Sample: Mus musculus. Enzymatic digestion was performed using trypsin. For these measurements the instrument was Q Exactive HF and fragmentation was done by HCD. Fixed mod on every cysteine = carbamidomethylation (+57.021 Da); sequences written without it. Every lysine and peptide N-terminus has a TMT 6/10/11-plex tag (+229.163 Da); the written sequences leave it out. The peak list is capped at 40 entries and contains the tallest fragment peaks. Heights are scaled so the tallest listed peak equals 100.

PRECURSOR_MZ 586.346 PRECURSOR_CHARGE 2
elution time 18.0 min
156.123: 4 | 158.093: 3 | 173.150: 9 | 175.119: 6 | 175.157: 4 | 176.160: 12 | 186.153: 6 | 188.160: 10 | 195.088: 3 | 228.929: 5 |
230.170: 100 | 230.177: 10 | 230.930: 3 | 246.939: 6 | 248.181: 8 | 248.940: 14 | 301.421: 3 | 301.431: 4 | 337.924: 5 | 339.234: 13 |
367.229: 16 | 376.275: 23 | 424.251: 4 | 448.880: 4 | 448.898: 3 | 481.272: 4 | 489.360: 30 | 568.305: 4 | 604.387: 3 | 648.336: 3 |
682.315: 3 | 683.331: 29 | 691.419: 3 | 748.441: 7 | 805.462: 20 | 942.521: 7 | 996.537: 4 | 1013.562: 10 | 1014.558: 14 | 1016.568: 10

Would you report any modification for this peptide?
None to report.

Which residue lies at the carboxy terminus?
It is lysine (K).

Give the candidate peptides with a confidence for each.
#1 HGGSDIK (confidence 0.99)

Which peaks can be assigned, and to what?
cleaved tag = 230.170 | a1 = 339.234 | b1 = 367.229 | y1 = 376.275 | b2 = 424.251 | b3 = 481.272 | y2 = 489.360 | b4 = 568.305 | y3 = 604.387 | b5 = 683.331 | y4 = 691.419 | y5 = 748.441 | y6 = 805.462

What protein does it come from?
Dedicator of cytokinesis protein 10 (Dock10, Q8BZN6), residues 828 to 834.